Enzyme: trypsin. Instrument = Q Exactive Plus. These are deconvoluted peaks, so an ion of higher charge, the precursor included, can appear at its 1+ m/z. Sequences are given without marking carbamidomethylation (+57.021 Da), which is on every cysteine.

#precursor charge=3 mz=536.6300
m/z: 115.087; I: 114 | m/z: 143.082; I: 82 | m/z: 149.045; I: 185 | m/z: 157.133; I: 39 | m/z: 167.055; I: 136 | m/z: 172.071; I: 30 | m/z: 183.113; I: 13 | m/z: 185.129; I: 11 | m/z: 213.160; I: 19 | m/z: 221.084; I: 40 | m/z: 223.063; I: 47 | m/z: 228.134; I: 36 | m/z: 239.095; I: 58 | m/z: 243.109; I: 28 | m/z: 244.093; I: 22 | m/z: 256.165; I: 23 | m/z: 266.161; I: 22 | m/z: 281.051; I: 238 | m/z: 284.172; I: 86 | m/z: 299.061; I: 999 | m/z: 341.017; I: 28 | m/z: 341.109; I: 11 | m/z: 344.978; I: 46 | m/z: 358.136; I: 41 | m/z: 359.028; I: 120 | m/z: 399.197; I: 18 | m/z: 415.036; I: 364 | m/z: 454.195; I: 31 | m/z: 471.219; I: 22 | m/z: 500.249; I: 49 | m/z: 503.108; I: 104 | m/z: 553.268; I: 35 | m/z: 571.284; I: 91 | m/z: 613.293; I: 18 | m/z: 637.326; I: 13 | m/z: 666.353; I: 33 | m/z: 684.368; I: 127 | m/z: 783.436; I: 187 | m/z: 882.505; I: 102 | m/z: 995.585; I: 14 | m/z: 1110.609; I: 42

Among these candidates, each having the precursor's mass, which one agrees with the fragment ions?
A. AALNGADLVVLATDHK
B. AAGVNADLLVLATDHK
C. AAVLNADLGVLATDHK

It is A, AALNGADLVVLATDHK. Matched ions (b and y): 12 for A, 7 for B and 7 for C.

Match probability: 0.99
Matched peaks: 115.09 -> a2 | 143.08 -> b2 | 243.11 -> NGA internal | 244.09 -> GAD internal | 256.17 -> b3 | 266.16 -> y2-H2O | 284.17 -> y2 | 358.14 -> NGAD internal | 399.20 -> y3 | 500.25 -> y4 | 553.27 -> y5-H2O | 571.28 -> y5 | 613.29 -> b7 | 666.35 -> y6-H2O | 684.37 -> y6 | 783.44 -> y7 | 882.51 -> y8 | 995.59 -> y9 | 1110.61 -> y10